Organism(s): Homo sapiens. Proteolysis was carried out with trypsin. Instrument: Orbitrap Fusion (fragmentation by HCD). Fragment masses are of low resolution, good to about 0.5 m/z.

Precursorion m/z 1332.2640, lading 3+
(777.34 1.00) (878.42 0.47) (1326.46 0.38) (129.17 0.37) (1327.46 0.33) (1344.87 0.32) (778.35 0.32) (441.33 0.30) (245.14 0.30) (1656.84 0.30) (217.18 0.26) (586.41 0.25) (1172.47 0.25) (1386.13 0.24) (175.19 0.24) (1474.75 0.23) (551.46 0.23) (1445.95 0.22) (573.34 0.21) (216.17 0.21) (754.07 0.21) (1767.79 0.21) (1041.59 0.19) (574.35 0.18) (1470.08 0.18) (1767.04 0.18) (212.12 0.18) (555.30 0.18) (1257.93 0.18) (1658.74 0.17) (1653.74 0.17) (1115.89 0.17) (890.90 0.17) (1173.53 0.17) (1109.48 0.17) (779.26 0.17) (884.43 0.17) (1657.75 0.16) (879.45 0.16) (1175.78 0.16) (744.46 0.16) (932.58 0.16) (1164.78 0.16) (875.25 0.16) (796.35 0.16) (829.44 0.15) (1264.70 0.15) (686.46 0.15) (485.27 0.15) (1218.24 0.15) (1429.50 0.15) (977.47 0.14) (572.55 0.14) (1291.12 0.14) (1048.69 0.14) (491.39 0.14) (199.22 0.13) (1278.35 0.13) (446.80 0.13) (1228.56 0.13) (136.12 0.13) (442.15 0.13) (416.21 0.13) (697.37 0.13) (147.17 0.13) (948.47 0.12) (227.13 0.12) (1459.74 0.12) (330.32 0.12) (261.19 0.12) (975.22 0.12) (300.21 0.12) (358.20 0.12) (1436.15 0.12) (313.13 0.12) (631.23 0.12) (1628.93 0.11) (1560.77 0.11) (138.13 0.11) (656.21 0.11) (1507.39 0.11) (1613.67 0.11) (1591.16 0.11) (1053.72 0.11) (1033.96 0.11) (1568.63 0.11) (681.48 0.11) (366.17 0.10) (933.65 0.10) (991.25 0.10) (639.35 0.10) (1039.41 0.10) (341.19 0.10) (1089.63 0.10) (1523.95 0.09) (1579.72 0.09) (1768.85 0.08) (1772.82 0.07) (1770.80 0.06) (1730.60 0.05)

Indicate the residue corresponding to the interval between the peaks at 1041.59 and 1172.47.
The spacing of 130.88 matches methionine (M), whose residue mass is 131.04.

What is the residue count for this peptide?
It contains 34 residues.

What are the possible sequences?
SQTAEYMQSHVEDFLPFLTNPNTGDMYTPEEFQK, probability 0.99

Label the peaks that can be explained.
129.17	y1-H2O
136.12	Y immonium
138.13	y2²⁺
147.17	y1
199.22	b2-NH3
216.17	b2
300.21	b3-NH3
551.46	y4
754.07	b13²⁺
777.34	y6
778.35	y6 isotope
878.42	y7
879.45	y7 isotope
932.58	b16²⁺
1041.59	y8
1053.72	b18-H2O²⁺
1172.47	y9
1173.53	y9 isotope
1344.87	y11
1653.74	b14
1656.84	y14
1657.75	y14 isotope
1730.60	y29-H2O²⁺
1767.04	b15
1770.80	y15

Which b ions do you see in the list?
b2, b13, b14, b15 and b16.

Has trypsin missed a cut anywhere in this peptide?
No.